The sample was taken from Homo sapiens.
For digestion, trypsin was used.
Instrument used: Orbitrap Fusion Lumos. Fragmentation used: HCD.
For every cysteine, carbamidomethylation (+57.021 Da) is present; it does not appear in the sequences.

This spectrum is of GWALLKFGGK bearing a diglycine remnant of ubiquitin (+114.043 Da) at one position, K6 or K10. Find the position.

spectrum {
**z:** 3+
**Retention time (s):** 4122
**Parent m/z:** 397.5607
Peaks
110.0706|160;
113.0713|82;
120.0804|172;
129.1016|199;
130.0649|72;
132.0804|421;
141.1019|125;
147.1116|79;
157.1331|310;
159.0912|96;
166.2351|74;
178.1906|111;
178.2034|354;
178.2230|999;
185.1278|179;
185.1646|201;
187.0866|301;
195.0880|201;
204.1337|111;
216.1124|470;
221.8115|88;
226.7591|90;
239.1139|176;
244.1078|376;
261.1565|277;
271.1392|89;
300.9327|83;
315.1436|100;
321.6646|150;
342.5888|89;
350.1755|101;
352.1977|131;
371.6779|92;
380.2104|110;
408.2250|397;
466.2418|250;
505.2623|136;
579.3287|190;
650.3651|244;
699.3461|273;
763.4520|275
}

It is K6, and not K10, that fits y1 at 147.1116, y2 at 204.1337 and y4 at 408.2250. GWALLK(+114.04)FGGK, with K6 as the site.

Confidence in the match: 99%
Assignments: 216.1124 is a2, 408.2250 is y4, 244.1078 is b2, 261.1565 is y3, 763.4520 is y6, 650.3651 is y5, 129.1016 is y1-18, 120.0804 is Imm-F, 204.1337 is y2, 315.1436 is b3, 159.0912 is Imm-W, 147.1116 is y1